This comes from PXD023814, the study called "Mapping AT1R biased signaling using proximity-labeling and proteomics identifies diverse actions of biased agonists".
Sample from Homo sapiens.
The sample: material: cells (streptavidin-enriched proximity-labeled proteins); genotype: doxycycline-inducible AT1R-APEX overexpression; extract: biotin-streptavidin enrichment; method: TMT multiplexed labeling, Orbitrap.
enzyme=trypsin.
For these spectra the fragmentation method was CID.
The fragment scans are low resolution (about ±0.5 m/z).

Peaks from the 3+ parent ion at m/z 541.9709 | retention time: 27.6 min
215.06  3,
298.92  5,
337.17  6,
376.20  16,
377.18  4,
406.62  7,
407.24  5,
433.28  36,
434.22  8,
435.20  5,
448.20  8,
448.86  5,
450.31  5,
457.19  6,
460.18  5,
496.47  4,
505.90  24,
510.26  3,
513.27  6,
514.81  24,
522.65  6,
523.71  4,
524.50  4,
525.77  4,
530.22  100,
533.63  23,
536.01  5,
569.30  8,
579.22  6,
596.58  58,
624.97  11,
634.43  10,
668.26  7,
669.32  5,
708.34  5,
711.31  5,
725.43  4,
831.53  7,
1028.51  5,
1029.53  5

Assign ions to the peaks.
376.20 is y1 +K[TMT6plex], 433.28 is y2 +G, 711.31 is y4 +DY, 450.31 is y6^2 +ST, 569.30 is b3 +[TMT6plex]-EPI, 668.26 is b4 +V, 725.43 is b5 +G, 457.19 is b7^2 +ST, 1028.51 is b8 +D, 514.81 is b8^2, 596.58 is b9^2 +Y, 624.97 is b10^2 +G, 448.20 is b7-H2O^2, 505.90 is b8-H2O^2, 377.18 is y1+i, 434.22 is y2+i

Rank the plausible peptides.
{"[TMT6plex]-EPIVGSTDYGK[TMT6plex]": "99%"}

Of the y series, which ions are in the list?
y1, y2, y4 and y6.

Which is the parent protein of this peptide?
Spectrin alpha chain, non-erythrocytic 1 (SPTAN1, Q13813), residues 910 to 920.

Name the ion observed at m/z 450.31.
m/z 450.31 is due to y6^2, that is, the last 6 residues (STDYGK), charge 2+.